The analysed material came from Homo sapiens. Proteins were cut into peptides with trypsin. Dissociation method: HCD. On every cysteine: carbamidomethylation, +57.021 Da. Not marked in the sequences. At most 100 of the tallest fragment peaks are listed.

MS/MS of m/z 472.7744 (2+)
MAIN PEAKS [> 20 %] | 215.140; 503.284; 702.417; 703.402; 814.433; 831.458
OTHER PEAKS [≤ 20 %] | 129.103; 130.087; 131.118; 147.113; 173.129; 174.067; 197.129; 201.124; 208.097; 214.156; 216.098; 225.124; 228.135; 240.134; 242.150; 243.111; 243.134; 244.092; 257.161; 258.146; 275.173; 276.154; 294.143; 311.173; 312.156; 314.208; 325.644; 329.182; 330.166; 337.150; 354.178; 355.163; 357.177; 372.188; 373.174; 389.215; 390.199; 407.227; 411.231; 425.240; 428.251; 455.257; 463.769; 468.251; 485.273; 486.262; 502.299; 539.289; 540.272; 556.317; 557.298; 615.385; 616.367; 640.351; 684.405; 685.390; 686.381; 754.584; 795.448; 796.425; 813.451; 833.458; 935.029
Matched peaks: 129.10 (y_1-H2O) | 130.09 (y_1-NH3) | 147.11 (y_1) | 173.13 (internal SI-CO) | 201.12 (internal SI) | 214.16 (a_2) | 216.10 (internal QS) | 225.12 (b_2-NH3) | 242.15 (b_2) | 244.09 (internal N[+0.9840]Q) | 257.16 (y_2-H2O) | 258.15 (y_2-NH3) | 275.17 (y_2) | 311.17 (b_3-H2O) | 312.16 (b_3-NH3) | 314.21 (internal SIL) | 329.18 (b_3) | 357.18 (internal LN[+0.9840]Q) | 372.19 (y_3-H2O) | 373.17 (y_3-NH3) | 390.20 (y_3) | 407.23 (y_7-H2O 2+) | 425.24 (b_4-NH3) | 463.77 (p-H2O 2+) | 485.27 (y_4-H2O) | 486.26 (y_4-NH3) | 503.28 (y_4) | 616.37 (y_5) | 685.39 (y_6-H2O) | 703.40 (y_6) | 813.45 (y_7-H2O) | 814.43 (y_7-NH3) | 831.46 (y_7)
Best candidate: IQSILN[+0.9840]QK (0.95)
Mods: deamidation on N6; Formula: C41H73N11O14; Precursor mass error: +0.4 ppm; Bonds covered: 7 of 7; Residues the ladder does not order: none